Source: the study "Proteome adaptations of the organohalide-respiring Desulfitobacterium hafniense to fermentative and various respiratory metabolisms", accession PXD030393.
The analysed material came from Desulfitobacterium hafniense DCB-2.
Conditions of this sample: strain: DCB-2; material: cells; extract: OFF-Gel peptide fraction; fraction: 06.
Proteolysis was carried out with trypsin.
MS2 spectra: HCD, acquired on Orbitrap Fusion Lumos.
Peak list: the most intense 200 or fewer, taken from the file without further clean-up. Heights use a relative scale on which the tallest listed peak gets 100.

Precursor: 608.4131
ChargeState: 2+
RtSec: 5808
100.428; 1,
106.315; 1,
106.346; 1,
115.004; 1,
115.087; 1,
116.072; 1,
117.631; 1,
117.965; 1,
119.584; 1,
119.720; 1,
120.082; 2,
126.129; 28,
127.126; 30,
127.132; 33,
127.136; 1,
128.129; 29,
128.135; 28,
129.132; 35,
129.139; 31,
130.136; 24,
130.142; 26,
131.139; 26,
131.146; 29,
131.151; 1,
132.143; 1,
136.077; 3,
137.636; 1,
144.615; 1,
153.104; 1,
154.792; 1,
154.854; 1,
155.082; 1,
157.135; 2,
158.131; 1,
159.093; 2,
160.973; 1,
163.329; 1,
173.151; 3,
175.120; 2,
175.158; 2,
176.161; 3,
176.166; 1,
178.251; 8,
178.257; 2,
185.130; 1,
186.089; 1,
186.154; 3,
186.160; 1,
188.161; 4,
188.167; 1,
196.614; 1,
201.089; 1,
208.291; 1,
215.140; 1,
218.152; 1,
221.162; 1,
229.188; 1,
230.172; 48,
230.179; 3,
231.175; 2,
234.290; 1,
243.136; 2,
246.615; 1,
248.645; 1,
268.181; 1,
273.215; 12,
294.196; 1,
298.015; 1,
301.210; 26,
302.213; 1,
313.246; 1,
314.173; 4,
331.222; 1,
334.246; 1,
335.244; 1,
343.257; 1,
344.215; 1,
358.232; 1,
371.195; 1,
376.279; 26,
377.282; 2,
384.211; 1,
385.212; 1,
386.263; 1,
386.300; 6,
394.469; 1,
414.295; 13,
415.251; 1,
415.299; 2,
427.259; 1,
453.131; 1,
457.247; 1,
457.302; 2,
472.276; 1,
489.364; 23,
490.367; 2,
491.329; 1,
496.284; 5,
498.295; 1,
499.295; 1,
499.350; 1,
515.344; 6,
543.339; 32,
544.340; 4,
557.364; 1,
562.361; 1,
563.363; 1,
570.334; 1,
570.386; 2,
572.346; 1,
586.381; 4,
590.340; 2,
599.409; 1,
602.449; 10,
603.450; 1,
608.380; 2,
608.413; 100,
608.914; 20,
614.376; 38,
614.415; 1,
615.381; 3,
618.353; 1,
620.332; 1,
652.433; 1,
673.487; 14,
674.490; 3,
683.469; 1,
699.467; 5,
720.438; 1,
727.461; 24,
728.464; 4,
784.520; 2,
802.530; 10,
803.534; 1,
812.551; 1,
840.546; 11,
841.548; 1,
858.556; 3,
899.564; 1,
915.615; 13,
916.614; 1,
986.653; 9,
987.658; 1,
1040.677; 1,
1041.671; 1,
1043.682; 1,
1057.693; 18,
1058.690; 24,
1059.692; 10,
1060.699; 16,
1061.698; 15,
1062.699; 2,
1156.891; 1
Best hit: [TMT6plex]-ALEALLK[TMT6plex], probability 0.60; alternatively [TMT6plex]-ALEAILK[TMT6plex], probability 0.35
Measured neutral mass: 1214.812 Da
Peak assignments (top candidate): y1 = 376.279, y2 = 489.364, y3 = 602.449, y4 = 673.487, y5 = 802.530, y6 = 915.615, b1 = 301.210, b2 = 414.295, b3 = 543.339, b4 = 614.376, b5 = 727.461, b6 = 840.546, y5-H2O = 784.520, a1 = 273.215, a2 = 386.300, a3 = 515.344, a4 = 586.381, a5 = 699.467, a6 = 812.551, precursor-H2O++ = 599.409, precursor++ = 608.413, int(AL-CO) = 157.135, int(AL) = 185.130, int(EA) = 201.089, int(LE-CO) = 215.140, int(LE) = 243.136, int(LEA) = 314.173, int(LEAL) = 427.259, tag ion = 230.172, reporter ion = 126.129, reporter ion = 127.126, reporter ion = 127.132, reporter ion = 127.136, reporter ion = 128.129, reporter ion = 128.135, reporter ion = 129.132, reporter ion = 129.139, reporter ion = 130.136, reporter ion = 130.142, reporter ion = 131.139, reporter ion = 131.146, reporter ion = 131.151, reporter ion isotope = 132.143, tag ion isotope = 231.175, b1 isotope = 302.213, y1 isotope = 377.282, b2 isotope = 415.299, y2 isotope = 490.367, b3 isotope = 544.340, y3 isotope = 603.450, precursor++ isotope = 608.914, b4 isotope = 615.381, y4 isotope = 674.490, b5 isotope = 728.464, y5 isotope = 803.534, b6 isotope = 841.548, y6 isotope = 916.614